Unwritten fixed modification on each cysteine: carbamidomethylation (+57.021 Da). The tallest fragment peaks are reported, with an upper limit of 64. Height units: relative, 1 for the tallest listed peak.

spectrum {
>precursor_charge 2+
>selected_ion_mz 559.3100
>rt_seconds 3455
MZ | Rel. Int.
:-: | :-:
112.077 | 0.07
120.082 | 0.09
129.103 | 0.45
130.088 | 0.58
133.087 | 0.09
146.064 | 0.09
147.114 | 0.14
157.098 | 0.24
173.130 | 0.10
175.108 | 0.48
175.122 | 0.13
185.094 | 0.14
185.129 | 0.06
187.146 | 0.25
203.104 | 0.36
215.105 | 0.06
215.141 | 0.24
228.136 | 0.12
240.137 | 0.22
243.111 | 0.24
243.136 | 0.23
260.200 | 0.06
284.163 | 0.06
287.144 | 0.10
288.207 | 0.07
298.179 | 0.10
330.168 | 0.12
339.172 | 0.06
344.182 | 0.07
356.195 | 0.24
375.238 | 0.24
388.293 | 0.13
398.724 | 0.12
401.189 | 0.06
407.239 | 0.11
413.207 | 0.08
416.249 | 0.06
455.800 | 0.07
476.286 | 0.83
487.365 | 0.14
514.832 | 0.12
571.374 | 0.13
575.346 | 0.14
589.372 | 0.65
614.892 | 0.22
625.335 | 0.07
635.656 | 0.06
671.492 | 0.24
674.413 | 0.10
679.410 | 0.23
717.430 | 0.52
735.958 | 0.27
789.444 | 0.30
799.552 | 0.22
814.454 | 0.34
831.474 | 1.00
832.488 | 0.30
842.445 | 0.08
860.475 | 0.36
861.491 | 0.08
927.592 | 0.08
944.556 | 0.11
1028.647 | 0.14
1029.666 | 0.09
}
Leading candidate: [Acetyl]-MINQLTSLR
Posterior probability: 99%
PTMs: acetylation on the N-terminus
Precursor error: +8.3 ppm
Share of listed intensity explained: 35%
Bond coverage: 8 of 8
Protein match: Transcription factor SOX-5 (SOX5, P35711)
Location: 205-213
Order taken from the database: none
Matched peaks: 146.06 a1 | 175.12 y1 | 287.14 b2 | 288.21 y2 | 356.20 int(INQ) | 375.24 y3 | 401.19 b3 | 407.24 y7-18^2 | 476.29 y4 | 589.37 y5 | 717.43 y6 | 814.45 y7-17 | 831.47 y7 | 944.56 y8

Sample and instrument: This sample is of Homo sapiens origin. The technique used to fragment the peptides was HCD.